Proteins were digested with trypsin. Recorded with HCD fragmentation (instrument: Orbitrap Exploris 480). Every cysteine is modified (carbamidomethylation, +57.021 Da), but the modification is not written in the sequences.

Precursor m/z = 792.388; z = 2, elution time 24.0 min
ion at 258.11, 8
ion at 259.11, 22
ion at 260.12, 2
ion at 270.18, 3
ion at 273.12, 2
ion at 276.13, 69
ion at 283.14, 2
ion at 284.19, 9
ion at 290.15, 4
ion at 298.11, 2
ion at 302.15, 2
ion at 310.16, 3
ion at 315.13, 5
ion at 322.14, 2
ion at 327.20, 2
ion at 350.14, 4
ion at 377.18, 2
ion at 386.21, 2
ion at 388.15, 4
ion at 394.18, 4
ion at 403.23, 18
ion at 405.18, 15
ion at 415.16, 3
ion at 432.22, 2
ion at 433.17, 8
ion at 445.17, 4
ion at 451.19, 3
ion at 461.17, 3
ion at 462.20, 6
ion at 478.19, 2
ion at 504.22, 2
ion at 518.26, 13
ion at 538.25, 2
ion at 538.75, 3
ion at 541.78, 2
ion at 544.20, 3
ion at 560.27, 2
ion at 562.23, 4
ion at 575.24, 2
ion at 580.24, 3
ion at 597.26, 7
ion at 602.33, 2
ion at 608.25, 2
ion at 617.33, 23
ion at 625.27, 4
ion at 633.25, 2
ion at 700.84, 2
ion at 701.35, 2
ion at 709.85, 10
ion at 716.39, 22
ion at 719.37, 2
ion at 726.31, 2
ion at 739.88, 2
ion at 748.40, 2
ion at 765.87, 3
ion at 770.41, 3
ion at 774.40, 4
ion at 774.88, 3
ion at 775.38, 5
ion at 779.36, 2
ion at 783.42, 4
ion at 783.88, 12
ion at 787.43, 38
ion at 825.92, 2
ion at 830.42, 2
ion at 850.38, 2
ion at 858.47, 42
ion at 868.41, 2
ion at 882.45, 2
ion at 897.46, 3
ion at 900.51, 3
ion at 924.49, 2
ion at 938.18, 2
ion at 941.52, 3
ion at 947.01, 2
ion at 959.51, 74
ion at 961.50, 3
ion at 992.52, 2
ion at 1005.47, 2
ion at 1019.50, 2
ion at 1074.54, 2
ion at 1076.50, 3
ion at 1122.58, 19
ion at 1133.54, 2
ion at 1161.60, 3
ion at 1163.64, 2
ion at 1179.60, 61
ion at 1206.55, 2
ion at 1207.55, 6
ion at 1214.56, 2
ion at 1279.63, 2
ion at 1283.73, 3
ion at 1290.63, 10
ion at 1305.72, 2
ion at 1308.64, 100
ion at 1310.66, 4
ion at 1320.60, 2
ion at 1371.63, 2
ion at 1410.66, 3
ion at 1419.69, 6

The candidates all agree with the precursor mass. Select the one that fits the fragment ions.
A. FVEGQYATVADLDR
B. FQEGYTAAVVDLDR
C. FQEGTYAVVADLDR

Candidate B.

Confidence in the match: 0.99
Fragment assignments: 258.11 (internal-QE), 259.11 (b2-NH3), 270.18 (internal-AVV), 273.12 (y2-NH3), 276.13 (b2), 290.15 (y2), 315.13 (internal-QEG), 377.18 (a3), 386.21 (y3-NH3), 388.15 (b3-NH3), 403.23 (y3), 405.18 (b3), 445.17 (b4-NH3), 462.20 (b4), 478.19 (internal-QEGY), 518.26 (y4), 597.26 (a5), 617.33 (y5), 625.27 (b5), 709.85 (y13-H2O^2), 716.39 (y6), 726.31 (b6), 770.41 (y7-NH3), 783.88 (precursor-NH3^2), 787.43 (y7), 858.47 (y8), 959.51 (y9), 1122.58 (y10), 1161.60 (y11-H2O), 1179.60 (y11), 1290.63 (y12-H2O), 1308.64 (y12)